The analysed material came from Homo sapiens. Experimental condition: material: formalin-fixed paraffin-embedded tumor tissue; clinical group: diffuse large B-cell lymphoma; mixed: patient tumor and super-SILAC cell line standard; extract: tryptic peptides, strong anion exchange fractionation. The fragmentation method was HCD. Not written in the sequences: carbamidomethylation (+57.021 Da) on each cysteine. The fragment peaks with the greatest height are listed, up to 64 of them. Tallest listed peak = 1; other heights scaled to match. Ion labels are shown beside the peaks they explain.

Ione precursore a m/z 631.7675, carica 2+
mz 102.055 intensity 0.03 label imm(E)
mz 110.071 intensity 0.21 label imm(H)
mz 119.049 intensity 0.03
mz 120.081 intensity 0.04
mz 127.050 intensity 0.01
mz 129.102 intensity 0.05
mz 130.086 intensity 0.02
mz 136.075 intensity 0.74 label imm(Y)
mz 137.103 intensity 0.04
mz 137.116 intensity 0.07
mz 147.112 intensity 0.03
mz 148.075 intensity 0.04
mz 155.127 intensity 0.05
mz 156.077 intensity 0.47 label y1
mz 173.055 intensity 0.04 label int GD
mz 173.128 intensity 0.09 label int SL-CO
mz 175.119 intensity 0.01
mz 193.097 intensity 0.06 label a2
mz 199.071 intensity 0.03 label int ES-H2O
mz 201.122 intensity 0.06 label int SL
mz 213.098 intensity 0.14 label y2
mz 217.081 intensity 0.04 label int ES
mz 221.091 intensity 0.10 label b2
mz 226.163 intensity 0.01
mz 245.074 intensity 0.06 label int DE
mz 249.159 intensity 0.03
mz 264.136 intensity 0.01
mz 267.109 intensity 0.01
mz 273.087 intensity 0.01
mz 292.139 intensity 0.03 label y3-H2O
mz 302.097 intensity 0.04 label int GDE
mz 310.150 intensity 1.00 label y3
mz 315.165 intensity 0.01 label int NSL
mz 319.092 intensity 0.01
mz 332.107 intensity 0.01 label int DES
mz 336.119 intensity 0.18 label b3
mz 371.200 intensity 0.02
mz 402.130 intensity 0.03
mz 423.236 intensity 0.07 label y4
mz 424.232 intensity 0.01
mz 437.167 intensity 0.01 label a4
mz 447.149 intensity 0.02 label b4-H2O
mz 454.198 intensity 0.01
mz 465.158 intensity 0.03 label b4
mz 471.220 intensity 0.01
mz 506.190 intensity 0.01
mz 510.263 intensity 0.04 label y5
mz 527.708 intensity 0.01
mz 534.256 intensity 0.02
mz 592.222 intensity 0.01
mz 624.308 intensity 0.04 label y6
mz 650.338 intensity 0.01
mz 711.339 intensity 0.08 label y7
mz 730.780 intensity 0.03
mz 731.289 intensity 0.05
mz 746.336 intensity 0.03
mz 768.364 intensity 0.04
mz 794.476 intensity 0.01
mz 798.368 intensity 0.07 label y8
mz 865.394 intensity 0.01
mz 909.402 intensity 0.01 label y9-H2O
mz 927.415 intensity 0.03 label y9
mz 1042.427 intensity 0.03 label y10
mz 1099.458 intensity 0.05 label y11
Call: YGDESSNSLPGH
Conf.: very strong
Calculated mass: 1261.5211 Da | Explained intensity: 82% | Backbone bonds with an ion: 11 of 11 | Measured neutral mass: 1261.520 Da | Order not shown by the fragments: none